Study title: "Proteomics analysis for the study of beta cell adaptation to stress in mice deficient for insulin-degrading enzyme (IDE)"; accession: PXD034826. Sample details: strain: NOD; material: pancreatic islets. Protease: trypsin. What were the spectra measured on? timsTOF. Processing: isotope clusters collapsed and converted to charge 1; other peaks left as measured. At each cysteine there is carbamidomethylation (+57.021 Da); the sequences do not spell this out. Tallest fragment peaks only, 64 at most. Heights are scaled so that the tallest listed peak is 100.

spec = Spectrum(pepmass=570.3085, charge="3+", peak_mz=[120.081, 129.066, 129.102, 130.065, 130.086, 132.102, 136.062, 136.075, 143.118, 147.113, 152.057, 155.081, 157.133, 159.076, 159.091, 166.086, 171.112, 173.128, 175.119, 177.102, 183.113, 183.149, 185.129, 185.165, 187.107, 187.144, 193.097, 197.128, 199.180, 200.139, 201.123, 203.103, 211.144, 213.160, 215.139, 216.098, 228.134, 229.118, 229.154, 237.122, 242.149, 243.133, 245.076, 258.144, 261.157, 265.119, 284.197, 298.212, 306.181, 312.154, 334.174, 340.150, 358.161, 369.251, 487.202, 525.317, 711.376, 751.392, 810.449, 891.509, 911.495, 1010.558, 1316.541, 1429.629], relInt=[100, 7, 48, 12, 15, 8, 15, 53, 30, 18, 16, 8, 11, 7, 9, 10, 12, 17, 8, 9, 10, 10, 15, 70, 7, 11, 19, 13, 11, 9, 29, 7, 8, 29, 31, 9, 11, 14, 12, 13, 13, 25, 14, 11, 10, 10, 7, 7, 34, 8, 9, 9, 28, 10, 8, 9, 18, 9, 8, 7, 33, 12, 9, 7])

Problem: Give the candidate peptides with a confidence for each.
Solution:
1) VLEDLEVTVADHIQK | very strong, 99%

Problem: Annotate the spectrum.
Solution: 129.102 y_1-H2O | 130.086 y_1-NH3 | 147.113 y_1 | 185.165 a_2 | 213.160 b_2 | 258.144 y_2-NH3 | 340.150 internal LED-H2O | 358.161 internal LED | 487.202 internal EDLE | 525.317 y_4 | 711.376 y_6 | 810.449 y_7 | 911.495 y_8 | 1010.558 y_9

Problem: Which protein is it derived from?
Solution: Coatomer subunit gamma-1 (Copg1, Q9QZE5), residues 752 to 766.

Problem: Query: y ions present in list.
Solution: y1, y4, y6, y7, y8 and y9.

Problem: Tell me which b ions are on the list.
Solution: b2.

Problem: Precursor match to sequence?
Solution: Calculation gives m/z 570.3087, hence an error of -0.4 ppm.